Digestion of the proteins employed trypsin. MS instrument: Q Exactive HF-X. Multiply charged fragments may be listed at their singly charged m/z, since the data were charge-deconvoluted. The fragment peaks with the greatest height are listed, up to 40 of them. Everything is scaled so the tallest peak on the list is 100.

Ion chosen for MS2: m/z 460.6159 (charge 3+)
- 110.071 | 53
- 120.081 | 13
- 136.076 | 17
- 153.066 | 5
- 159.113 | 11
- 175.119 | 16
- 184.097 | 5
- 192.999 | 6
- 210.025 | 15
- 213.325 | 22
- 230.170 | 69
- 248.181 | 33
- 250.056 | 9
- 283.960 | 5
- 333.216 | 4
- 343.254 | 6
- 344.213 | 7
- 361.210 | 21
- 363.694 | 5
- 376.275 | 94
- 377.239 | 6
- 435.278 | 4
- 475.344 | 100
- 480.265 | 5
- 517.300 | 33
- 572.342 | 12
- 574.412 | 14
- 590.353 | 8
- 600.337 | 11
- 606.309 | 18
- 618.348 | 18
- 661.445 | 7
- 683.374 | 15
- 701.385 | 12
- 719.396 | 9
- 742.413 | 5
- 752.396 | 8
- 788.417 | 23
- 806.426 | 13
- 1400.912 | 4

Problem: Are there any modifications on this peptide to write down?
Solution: Yes. The peptide carries the following: a TMT 6/10/11-plex tag on the N-terminus and a TMT 6/10/11-plex tag on K9.

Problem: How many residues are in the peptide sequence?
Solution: Number of residues: 9.

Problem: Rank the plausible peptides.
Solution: (tmt)-MVGTTSVVK(tmt) (0.99)

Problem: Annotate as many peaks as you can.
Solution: 376.275 -> y1; 475.344 -> y2; 574.412 -> y3; 661.445 -> y4; 361.210 -> b1; 517.300 -> b3; 618.348 -> b4; 719.396 -> b5; 806.426 -> b6; 600.337 -> b4-H2O; 701.385 -> b5-H2O; 788.417 -> b6-H2O; 333.216 -> a1; 590.353 -> a4; 230.170 -> intact tag

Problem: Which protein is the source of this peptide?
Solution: Transcriptional regulator QRICH1 (QRICH1, Q2TAL8), residues 361 to 369.

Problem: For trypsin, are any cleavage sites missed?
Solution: None were missed.